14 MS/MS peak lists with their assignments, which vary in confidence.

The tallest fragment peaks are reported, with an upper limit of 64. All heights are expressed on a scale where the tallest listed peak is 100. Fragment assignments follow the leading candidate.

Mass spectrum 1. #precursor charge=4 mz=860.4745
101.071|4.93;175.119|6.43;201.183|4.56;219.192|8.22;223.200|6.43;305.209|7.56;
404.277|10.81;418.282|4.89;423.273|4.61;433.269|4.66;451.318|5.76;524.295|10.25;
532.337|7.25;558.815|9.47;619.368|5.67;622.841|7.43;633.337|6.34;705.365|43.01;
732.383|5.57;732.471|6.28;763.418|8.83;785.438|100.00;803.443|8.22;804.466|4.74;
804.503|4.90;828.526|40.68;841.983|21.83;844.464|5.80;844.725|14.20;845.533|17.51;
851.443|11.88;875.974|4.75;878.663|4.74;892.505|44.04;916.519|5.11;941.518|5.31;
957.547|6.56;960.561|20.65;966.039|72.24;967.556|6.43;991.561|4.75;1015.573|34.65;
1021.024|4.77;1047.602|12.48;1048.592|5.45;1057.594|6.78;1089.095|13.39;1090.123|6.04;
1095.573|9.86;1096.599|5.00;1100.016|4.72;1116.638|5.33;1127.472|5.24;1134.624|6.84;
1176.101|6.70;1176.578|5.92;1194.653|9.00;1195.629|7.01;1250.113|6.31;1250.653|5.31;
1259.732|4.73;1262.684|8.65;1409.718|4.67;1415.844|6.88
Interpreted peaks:
175.119  y1
785.438  y15^2
841.983  y16^2
892.505  y17^2
966.039  y18^2
1015.573  y19^2
1089.095  y20^2
404.277  b1
532.337  b2
619.368  b3
845.533  b5
960.561  b6
1047.602  b7
1134.624  b8
1262.684  b9
1409.718  b10
828.526  b5-NH3
1116.638  b8-H2O
844.464  precursor-CH4SO^4
101.071  immonium Q
305.209  tag ion
Best candidate: [iTRAQ8plex]-VQSLLDSSQM[Oxidation]VFTIPAGSITVAQ[Deamidated]TQALRR
How sure: low, 45%
Alternative assignments: [iTRAQ8plex]-VQSLLDSSQM[Oxidation]VFTIPAGSITVAQTQ[Deamidated]ALRR [low, 45%]
The doubt is over which residue is modified.
Observed mass: 3437.869 Da

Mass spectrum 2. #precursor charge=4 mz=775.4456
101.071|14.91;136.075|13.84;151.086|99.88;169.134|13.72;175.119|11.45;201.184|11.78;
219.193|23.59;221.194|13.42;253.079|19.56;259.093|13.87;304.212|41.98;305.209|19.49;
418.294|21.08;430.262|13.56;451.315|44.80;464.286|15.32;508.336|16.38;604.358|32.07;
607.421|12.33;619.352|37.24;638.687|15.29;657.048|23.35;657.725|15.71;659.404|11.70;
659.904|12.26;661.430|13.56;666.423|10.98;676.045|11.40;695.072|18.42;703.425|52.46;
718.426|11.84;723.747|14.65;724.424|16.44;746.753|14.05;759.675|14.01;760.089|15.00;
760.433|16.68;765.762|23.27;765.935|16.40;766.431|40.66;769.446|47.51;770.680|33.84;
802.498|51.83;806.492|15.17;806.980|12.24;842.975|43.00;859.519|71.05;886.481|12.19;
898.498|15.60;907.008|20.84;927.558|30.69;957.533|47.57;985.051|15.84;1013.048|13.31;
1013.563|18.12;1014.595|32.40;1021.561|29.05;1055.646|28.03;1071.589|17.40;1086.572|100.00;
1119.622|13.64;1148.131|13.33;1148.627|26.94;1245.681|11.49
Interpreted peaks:
175.119  y1
607.421  y2
304.212  y2^2
659.404  y8^2
769.446  y10^2
842.975  y11^2
907.008  y12^2
957.533  y13^2
638.687  y13^3
1021.561  y14^2
1119.622  y16^2
746.753  y16^3
1148.131  y17^2
765.762  y17^3
418.294  b1
604.358  b3
703.425  b4
802.498  b5
859.519  b6
1055.646  b8
1245.681  b20^2
508.336  y6-H2O^2
760.433  y10-H2O^2
898.498  y12-NH3^2
1013.048  y14-NH3^2
770.680  precursor-NH3^4
101.071  immonium Q
136.075  immonium Y
659.904  y8^2 iso1
1148.627  y17^2 iso1
Best candidate: [iTRAQ8plex]-LGEVVGPVQTQFGYHFIVVDK[iTRAQ8plex]R selected as M+2
How sure: very high, 99%
Calculated monoisotopic mass: 3095.7381 Da
Explained intensity: 49%
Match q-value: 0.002
Observed mass: 3097.753 Da (M+2 peak)

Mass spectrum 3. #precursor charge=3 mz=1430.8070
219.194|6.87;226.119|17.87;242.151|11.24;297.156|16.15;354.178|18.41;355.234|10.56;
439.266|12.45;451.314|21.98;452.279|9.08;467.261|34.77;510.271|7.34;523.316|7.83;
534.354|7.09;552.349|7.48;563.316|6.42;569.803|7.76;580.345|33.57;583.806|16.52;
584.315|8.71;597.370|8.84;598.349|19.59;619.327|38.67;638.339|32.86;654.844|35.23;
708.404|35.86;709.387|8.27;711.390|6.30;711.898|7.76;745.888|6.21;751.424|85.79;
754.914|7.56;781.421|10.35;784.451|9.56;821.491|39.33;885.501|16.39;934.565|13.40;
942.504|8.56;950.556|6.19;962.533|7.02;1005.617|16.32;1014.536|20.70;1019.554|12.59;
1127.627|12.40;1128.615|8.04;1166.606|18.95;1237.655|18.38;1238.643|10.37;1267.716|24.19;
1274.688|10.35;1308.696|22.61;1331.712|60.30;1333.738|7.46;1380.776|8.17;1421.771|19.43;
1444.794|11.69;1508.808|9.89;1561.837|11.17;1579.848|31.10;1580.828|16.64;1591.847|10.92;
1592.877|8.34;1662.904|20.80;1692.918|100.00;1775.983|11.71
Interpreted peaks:
451.314  y1
598.349  y2
784.451  y4
885.501  y5
1014.536  y6
1127.627  y7
1274.688  y8
1331.712  y9
1444.794  y10
1591.847  y11
1662.904  y12
1775.983  y13
452.279  b1
523.316  b2
638.339  b3
751.424  b4
962.533  b6
1019.554  b7
1166.606  b8
1237.655  b9
1308.696  b10
1421.771  b11
1508.808  b12
1579.848  b13
1692.918  b14
534.354  y2-CH4SO
1267.716  y9-CH4SO
1561.837  b13-H2O
226.119  int(PQ)
242.151  int(IQ)
297.156  int(PQA)
354.178  int(PQAG)
355.234  int(LIQ)
467.261  int(PQAGL)
580.345  int(PQAGLI)
Best candidate: [iTRAQ8plex]-FADIPNGFAALSAIPQAGLIQIIAFIGFLETSVM[Oxidation]K[iTRAQ8plex] selected as M+2
How sure: high, 95%
Calculated monoisotopic mass: 4287.3842 Da
Explained intensity: 67%
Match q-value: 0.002
Observed mass: 4289.399 Da (M+2 peak)

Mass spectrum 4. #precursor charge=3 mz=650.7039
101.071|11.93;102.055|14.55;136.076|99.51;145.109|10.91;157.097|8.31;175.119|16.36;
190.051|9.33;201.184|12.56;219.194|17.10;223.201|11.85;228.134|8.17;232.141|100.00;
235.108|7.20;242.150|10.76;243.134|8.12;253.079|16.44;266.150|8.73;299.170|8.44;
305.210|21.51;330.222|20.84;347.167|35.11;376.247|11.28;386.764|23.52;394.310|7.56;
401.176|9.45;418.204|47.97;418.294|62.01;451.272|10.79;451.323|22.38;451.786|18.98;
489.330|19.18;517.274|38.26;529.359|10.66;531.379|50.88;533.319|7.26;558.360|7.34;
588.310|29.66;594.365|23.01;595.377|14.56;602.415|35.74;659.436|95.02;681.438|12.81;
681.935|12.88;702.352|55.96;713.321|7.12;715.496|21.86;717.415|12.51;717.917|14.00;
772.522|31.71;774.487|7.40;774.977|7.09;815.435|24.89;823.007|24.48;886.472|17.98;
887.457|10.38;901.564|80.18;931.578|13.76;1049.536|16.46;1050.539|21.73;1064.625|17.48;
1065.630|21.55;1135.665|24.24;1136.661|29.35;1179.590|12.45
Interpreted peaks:
175.119  y1
232.141  y2
347.167  y3
418.204  y4
517.274  y5
588.310  y6
702.352  y7
815.435  y8
886.472  y9
1049.536  y10
418.294  b1
531.379  b2
659.436  b3
772.522  b4
901.564  b5
1064.625  b6
1135.665  b7
401.176  y4-NH3
228.134  int(LN)
235.108  int(YA)
242.150  int(LQ)
243.134  int(IE)
299.170  int(ALN)
101.071  immonium Q
102.055  immonium E
136.076  immonium Y
305.210  tag ion
1065.630  b6 iso1
1136.661  b7 iso1
Best candidate: [iTRAQ8plex]-LLQIEYALNAVAN[Deamidated]GR
How sure: very high, 99%
Calculated monoisotopic mass: 1949.0889 Da
Explained intensity: 66%
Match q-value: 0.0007
Observed mass: 1949.090 Da

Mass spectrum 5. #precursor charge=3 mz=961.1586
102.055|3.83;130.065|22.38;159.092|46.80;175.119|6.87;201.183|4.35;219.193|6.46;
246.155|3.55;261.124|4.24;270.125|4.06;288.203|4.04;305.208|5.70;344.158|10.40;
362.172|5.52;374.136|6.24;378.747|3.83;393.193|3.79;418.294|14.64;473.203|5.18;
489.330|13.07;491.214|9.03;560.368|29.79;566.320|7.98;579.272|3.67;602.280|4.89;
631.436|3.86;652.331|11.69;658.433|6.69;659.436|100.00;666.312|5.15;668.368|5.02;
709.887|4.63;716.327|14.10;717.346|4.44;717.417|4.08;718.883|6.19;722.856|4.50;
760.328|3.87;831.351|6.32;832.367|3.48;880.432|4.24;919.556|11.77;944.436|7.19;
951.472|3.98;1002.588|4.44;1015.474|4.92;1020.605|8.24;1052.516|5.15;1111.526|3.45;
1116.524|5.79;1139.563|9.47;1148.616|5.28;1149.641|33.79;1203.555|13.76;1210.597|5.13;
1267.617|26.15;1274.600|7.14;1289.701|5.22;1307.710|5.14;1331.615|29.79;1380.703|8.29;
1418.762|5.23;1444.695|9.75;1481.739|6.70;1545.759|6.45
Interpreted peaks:
175.119  y1
246.155  y2
393.193  y3
579.272  y4
716.327  y5
831.351  y6
944.436  y7
1015.474  y8
1116.524  y9
1203.555  y10
602.280  y10^2
1274.600  y11
1331.615  y12
666.312  y12^2
1444.695  y13
722.856  y13^2
1545.759  y14
1111.526  y19^2
418.294  b1
489.330  b2
560.368  b3
659.436  b4
919.556  b6
1020.605  b7
1149.641  b8
652.331  y5-CH4SO
951.472  y8-CH4SO
1139.563  y10-CH4SO
1210.597  y11-CH4SO
1267.617  y12-CH4SO
1380.703  y13-CH4SO
1481.739  y14-CH4SO
1002.588  b7-H2O
1418.762  b10-H2O
261.124  int(PY)
344.158  int(PYT-H2O)
362.172  int(PYT)
491.214  int(PYTE)
102.055  immonium E
159.092  immonium W
Best candidate: [iTRAQ8plex]-LAAVPYTEWTIGASTALDHWM[Oxidation]AR selected as M+1
How sure: very high, 98%
Calculated monoisotopic mass: 2879.4583 Da
Explained intensity: 79%
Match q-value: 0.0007
Observed mass: 2880.454 Da (M+1 peak)

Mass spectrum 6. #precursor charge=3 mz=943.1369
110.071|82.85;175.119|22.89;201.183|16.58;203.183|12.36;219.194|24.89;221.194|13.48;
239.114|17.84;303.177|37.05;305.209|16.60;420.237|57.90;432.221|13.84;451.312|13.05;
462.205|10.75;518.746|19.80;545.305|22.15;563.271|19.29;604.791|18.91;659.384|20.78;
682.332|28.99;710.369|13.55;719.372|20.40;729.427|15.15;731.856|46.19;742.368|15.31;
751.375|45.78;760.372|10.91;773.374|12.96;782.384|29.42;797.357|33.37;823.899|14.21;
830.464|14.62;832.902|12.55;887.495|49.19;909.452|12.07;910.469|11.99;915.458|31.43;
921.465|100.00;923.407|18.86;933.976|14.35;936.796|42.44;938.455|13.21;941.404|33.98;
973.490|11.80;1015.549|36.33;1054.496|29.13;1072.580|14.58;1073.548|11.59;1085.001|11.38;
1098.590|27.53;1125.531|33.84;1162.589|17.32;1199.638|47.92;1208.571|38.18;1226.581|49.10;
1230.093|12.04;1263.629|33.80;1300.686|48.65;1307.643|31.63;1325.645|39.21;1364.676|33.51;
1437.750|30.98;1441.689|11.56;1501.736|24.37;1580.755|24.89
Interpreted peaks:
175.119  y1
303.177  y3
432.221  y4
545.305  y5
729.427  y7
830.464  y8
887.495  y9
1015.549  y10
1162.589  y11
1263.629  y12
1364.676  y13
1501.736  y14
751.375  y14^2
420.237  b1
682.332  b3
797.357  b4
941.404  b6
1054.496  b7
1125.531  b8
1226.581  b9
1325.645  b10
731.856  b11^2
782.384  b12^2
832.902  b13^2
1085.001  b18^2
1098.590  y11-CH4SO
1199.638  y12-CH4SO
1300.686  y13-CH4SO
719.372  y14-CH4SO^2
742.368  y14-H2O^2
923.407  b6-H2O
1208.571  b9-H2O
1307.643  b10-H2O
773.374  b12-H2O^2
823.899  b13-H2O^2
921.465  precursor-CH4SO^3
936.796  precursor-H2O^3
239.114  int(HT)
110.071  immonium H
305.209  tag ion
Best candidate: [iTRAQ8plex]-DFDDGSLATVHTTM[Oxidation]QGTAILEAGR selected as M+1
How sure: very high, 99%
Calculated monoisotopic mass: 2825.3808 Da
Explained intensity: 77%
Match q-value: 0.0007
Observed mass: 2826.389 Da (M+1 peak)

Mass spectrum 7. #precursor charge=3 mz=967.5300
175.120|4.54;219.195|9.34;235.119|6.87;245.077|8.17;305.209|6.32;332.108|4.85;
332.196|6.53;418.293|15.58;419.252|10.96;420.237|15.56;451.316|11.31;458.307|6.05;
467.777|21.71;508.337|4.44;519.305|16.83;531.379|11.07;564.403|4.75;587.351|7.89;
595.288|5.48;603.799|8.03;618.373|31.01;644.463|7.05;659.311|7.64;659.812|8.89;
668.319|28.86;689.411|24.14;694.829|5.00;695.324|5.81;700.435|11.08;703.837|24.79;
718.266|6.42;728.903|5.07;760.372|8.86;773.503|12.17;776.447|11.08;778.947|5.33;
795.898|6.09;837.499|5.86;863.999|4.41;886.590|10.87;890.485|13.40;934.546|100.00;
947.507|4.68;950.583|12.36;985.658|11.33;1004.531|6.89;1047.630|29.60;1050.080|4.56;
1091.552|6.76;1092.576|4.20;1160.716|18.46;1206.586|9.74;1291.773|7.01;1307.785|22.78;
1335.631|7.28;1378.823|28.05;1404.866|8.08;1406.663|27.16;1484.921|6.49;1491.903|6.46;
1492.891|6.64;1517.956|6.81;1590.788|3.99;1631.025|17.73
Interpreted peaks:
175.120  y1
458.307  y4
587.351  y5
700.435  y6
837.499  y7
419.252  y7^2
934.546  y8
467.777  y8^2
1047.630  y9
1160.716  y10
1307.785  y11
1378.823  y12
1491.903  y13
420.237  b1
519.305  b2
618.373  b3
689.411  b4
776.447  b5
890.485  b6
947.507  b7
1004.531  b8
1091.552  b9
1206.586  b10
1335.631  b11
1406.663  b12
1590.788  b14
235.119  int(PH)
245.077  int(DE)
332.108  int(SDE)
332.196  int(IAF)
Best candidate: [iTRAQ8plex]-DVVASNGGSDEAIAFLLPHLEAVLR selected as M+3
How sure: very high, 99%
Calculated monoisotopic mass: 2896.5601 Da
Explained intensity: 61%
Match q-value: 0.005
Observed mass: 2899.568 Da (M+3 peak)

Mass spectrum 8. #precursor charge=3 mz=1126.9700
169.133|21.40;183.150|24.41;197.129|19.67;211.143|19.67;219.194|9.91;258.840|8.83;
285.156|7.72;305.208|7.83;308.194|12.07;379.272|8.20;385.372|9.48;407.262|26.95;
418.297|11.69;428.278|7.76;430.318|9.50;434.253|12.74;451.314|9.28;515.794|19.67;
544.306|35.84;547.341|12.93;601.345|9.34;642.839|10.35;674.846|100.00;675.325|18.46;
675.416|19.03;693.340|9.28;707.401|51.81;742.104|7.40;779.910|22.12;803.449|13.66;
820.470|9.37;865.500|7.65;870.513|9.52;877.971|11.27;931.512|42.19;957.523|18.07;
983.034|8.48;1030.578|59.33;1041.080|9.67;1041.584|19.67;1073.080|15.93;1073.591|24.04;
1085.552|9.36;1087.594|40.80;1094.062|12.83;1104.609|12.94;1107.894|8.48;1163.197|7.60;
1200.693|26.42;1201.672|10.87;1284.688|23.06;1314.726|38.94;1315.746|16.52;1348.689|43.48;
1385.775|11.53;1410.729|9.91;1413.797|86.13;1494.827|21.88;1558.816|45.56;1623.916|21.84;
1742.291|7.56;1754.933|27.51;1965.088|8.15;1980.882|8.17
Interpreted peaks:
451.314  y1
870.513  y5
957.523  y6
1104.609  y7
1348.689  y9
674.846  y9^2
1558.816  y11
779.910  y11^2
1754.933  y13
877.971  y13^2
1965.088  y15
983.034  y15^2
434.253  b1
547.341  b2
803.449  b5
931.512  b6
1030.578  b7
1087.594  b8
1200.693  b9
1314.726  b10
1413.797  b11
1623.916  b13
1284.688  y9-CH4SO
1494.827  y11-CH4SO
169.133  int(VP-CO)
183.150  int(PI-CO)
197.129  int(VP)
211.143  int(PI)
285.156  int(GQV)
308.194  int(PIP)
407.262  int(VPIP)
Best candidate: [iTRAQ8plex]-EIQAGQVGINVPIPVPLPM[Oxidation]FSFTGNK[iTRAQ8plex] selected as M+1
How sure: high, 95%
Calculated monoisotopic mass: 3376.8678 Da
Explained intensity: 66%
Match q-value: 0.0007
Observed mass: 3377.888 Da (M+1 peak)

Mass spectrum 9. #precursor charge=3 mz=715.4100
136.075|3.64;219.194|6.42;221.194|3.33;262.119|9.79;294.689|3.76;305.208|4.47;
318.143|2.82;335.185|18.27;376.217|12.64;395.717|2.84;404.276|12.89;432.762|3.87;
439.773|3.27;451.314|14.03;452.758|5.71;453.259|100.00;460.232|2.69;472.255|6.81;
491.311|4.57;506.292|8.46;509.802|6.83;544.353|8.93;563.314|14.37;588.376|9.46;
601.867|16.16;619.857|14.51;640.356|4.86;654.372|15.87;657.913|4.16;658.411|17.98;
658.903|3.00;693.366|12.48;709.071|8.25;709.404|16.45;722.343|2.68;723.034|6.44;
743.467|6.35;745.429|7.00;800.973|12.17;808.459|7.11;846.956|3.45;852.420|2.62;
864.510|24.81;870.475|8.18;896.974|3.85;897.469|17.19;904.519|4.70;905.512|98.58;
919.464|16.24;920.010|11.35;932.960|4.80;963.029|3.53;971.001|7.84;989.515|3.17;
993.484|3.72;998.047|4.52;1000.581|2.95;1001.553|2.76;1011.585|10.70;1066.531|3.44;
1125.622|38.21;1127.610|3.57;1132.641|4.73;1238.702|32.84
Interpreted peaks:
451.314  y1
588.376  y2
294.689  y2^2
376.217  y3^2
808.459  y4
905.512  y5
453.259  y5^2
509.802  y6^2
1132.641  y7
640.356  y8^2
745.429  y10^2
870.475  y12^2
404.276  b1
491.311  b2
654.372  b3
864.510  b5
1011.585  b6
1125.622  b7
1238.702  b8
846.956  b12^2
1001.553  y6-NH3
709.071  precursor-H2O^3
709.404  precursor-NH3^3
262.119  int(FN)
318.143  int(PGY)
472.255  int(PIFN)
136.075  immonium Y
Best candidate: [iTRAQ8plex]-VSYPIFNIPGYHK[iTRAQ8plex] selected as M+1
How sure: very high, 99%
Calculated monoisotopic mass: 2142.2087 Da
Explained intensity: 63%
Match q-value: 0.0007
Observed mass: 2143.208 Da (M+1 peak)

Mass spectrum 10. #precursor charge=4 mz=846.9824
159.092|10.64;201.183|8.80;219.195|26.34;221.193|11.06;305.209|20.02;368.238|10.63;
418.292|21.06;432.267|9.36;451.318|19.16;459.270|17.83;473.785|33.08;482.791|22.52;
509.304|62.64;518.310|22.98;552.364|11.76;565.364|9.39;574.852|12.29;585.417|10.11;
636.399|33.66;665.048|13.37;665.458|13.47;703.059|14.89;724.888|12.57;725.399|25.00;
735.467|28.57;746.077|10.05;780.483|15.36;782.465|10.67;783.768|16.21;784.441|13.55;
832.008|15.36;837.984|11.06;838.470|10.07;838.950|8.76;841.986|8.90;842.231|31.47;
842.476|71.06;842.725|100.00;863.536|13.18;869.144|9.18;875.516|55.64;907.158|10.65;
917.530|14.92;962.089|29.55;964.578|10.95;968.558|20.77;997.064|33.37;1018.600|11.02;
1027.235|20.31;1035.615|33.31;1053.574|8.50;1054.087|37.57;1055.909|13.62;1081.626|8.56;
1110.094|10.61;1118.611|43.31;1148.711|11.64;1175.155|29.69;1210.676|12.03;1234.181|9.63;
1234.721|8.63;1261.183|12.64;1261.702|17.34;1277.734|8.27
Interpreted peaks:
451.318  y1
552.364  y2
665.458  y3
780.483  y4
917.530  y5
459.270  y5^2
782.465  y8^2
832.008  y9^2
875.516  y10^2
968.558  y11^2
997.064  y12^2
665.048  y12^3
1054.087  y13^2
703.059  y13^3
1118.611  y14^2
746.077  y14^3
1175.155  y15^2
783.768  y15^3
1210.676  y16^2
1261.183  y17^2
418.292  b1
565.364  b2
636.399  b3
735.467  b4
863.536  b5
964.578  b6
1035.615  b7
1148.711  b8
1277.734  b9
1234.181  b17^2
907.158  b19^3
1110.094  y14-NH3^2
1018.600  b7-NH3
842.231  precursor-H2O^4
842.476  precursor-NH3^4
159.092  immonium W
842.725  precursor-NH3^4 iso1
Best candidate: [iTRAQ8plex]-LFAVQTALENGWSVDK[iTRAQ8plex]VHDLTK[iTRAQ8plex] selected as M+1
How sure: very high, 98%
Calculated monoisotopic mass: 3382.9017 Da
Explained intensity: 65%
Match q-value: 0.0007
Observed mass: 3383.900 Da (M+1 peak)

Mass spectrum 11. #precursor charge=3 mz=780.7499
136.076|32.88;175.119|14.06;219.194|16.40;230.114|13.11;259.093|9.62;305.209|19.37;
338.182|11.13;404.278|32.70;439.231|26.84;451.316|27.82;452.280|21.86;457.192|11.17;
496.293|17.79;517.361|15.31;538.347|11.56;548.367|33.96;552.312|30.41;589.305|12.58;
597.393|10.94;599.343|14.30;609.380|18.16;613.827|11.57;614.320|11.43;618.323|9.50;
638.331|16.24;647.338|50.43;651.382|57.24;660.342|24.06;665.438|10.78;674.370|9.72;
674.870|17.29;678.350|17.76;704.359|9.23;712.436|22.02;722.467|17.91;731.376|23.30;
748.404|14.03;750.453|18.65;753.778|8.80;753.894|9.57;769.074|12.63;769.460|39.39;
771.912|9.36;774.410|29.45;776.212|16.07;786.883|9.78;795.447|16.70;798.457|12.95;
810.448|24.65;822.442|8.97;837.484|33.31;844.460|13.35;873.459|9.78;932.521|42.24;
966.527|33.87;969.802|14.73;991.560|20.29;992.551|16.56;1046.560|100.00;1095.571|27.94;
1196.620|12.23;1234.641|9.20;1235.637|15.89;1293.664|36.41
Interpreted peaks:
175.119  y1
338.182  y2
439.231  y3
552.312  y4
651.382  y5
750.453  y6
837.484  y7
966.527  y8
1095.571  y9
1196.620  y10
1293.664  y11
647.338  y11^2
704.359  y12^2
452.280  b1
599.343  b2
712.436  b3
769.460  b4
932.521  b5
1046.560  b6
638.331  y11-H2O^2
774.410  precursor-H2O^3
259.093  int(Q[Deamidated]E)
457.192  int(PTQ[Deamidated]E)
136.076  immonium Y
Best candidate: [iTRAQ8plex]-FFLGYNPTQ[Deamidated]ESVVLTYR selected as M+1
How sure: high, 90%
Calculated monoisotopic mass: 2338.2152 Da
Explained intensity: 53%
Observed mass: 2339.228 Da (M+1 peak)

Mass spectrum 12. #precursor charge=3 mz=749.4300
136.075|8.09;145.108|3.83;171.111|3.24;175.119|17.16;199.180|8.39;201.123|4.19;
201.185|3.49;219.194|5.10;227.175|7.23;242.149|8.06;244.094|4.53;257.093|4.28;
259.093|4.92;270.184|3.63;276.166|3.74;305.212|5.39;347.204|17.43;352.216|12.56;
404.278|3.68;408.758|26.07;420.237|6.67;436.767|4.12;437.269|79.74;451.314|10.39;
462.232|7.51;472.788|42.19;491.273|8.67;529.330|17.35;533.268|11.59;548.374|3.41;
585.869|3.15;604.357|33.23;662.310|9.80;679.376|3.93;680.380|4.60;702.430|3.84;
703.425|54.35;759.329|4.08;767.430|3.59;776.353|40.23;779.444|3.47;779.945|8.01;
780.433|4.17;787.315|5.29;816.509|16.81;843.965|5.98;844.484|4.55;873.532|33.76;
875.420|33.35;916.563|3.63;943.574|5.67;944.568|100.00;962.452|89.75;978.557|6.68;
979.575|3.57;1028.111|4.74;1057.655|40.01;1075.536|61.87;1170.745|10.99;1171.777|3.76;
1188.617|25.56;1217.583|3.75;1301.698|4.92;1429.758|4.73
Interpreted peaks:
175.119  y1
276.166  y2
347.204  y3
462.232  y4
533.268  y5
662.310  y6
776.353  y7
875.420  y8
962.452  y9
1075.536  y10
1188.617  y11
1301.698  y12
1429.758  y14
420.237  b1
491.273  b2
604.357  b3
703.425  b4
816.509  b5
873.532  b6
944.568  b7
1057.655  b8
1170.745  b9
759.329  y7-NH3
171.111  int(LG)
199.180  int(LL-CO)
201.123  int(LS)
227.175  int(LL)
242.149  int(LGA)
244.094  int(NE)
305.212  tag ion
Best candidate: [iTRAQ8plex]-DALVLGALLLSVNEADATR selected as M+1
How sure: very high, 99%
Calculated monoisotopic mass: 2244.2632 Da
Explained intensity: 68%
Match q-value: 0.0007
Observed mass: 2245.268 Da (M+1 peak)

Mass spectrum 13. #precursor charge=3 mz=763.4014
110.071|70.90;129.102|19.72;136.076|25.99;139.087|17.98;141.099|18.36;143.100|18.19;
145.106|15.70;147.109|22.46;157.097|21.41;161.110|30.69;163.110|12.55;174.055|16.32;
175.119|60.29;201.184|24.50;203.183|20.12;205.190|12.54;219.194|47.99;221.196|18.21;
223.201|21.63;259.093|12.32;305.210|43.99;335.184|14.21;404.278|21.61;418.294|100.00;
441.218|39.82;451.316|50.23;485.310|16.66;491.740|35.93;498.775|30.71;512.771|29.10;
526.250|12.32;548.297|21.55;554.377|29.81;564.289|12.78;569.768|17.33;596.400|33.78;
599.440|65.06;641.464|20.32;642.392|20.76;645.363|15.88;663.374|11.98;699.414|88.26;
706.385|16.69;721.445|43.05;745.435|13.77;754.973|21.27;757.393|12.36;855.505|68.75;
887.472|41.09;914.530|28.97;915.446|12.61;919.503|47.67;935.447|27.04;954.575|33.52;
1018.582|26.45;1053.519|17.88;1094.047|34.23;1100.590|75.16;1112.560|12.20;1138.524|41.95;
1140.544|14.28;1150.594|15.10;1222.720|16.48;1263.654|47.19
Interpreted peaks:
175.119  y1
645.363  y5
914.530  y8
1100.590  y10
1263.654  y11
935.447  y16^2
418.294  b1
887.472  b5
512.771  b6^2
757.393  precursor-NH3^3
110.071  immonium H
136.076  immonium Y
305.210  tag ion
Best candidate: [iTRAQ8plex]-IPEENHYGEGLVELIDR selected as M+1
How sure: high, 85%
Calculated monoisotopic mass: 2286.1799 Da
Explained intensity: 30%
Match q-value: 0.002
Observed mass: 2287.182 Da (M+1 peak)

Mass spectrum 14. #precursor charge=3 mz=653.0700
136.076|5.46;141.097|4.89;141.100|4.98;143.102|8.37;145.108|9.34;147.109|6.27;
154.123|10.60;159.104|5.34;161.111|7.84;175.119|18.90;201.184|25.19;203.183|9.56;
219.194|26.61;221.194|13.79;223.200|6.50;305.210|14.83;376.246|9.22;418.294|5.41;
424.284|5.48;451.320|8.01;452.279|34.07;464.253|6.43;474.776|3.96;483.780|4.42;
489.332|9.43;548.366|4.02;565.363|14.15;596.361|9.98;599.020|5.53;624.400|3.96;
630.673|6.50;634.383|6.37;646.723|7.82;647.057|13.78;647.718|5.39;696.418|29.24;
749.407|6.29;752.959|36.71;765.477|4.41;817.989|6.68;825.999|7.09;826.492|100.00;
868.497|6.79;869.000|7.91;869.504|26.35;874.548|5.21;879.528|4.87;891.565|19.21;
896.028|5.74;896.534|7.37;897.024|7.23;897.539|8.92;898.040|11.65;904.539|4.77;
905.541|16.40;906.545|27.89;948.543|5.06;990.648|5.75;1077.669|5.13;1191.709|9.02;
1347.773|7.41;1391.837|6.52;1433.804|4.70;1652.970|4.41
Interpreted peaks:
175.119  y1
891.565  y5
990.648  y6
1077.669  y7
1191.709  y8
596.361  y8^2
1391.837  y10
696.418  y10^2
752.959  y11^2
452.279  b1
565.363  b2
765.477  b4
879.528  b5
874.548  y5-NH3
634.383  b3-H2O
948.543  b6-H2O
424.284  a1
624.400  a3
646.723  precursor-H2O^3
647.057  precursor-NH3^3
305.210  tag ion
Best candidate: [iTRAQ8plex]-FLSLNSVGNIK[iTRAQ8plex]R selected as M+1
How sure: very high, 99%
Calculated monoisotopic mass: 1955.1778 Da
Explained intensity: 35%
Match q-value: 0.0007
Observed mass: 1956.188 Da (M+1 peak)

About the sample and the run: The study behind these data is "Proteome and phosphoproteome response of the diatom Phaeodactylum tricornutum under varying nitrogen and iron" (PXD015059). The biological source of the sample is Phaeodactylum tricornutum. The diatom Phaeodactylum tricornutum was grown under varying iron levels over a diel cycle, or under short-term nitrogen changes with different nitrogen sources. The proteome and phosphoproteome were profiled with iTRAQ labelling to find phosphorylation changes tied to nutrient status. Protein digestion was performed with trypsin. Mass spectrometer used: LTQ Orbitrap Velos.